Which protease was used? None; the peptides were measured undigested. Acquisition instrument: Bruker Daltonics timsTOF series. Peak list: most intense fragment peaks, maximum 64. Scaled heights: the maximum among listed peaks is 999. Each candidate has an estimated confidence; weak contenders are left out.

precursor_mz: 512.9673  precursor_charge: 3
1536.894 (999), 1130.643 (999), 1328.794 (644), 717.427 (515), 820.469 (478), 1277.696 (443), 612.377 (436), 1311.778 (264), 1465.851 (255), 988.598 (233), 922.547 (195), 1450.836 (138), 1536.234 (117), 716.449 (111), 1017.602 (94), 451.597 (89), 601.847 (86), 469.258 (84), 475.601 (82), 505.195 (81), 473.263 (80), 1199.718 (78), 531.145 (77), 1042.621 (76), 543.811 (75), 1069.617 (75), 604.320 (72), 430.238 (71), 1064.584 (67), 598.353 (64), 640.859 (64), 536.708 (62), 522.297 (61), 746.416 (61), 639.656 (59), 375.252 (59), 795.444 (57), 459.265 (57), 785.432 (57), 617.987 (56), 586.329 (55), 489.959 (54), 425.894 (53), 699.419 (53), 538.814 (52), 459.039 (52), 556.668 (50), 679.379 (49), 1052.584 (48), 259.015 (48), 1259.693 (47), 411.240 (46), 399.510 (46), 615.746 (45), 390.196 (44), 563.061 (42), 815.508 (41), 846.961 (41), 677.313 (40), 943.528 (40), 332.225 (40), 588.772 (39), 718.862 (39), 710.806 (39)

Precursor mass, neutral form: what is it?
Using (m/z − 1.00728) × 3, the mass is 1535.880 Da.

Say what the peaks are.
459.265 [b8(2+)] | 586.329 [int(PVNFK)] | 717.427 [y6] | 820.469 [b7] | 1069.617 [y9-H2O] | 1130.643 [b10] | 1259.693 [b11-H2O] | 1277.696 [b11] | 1311.778 [y11-NH3] | 1328.794 [y11] | 1465.851 [y12] | 1536.894 [parent]

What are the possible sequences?
AHKLRVDPVNFKL [good, 95%]

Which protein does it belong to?
Hemoglobin subunit alpha (HBA1, P69905), residues 89 to 101; the same sequence is also encoded elsewhere (other genes: 1).

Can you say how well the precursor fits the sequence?
Calculated m/z 512.9718 implies an error of -8.8 ppm.

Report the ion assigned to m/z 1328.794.
m/z 1328.794 corresponds to y11, i.e. the last 11 residues (KLRVDPVNFKL), charge 1+.

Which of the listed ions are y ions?
y6, y11 and y12.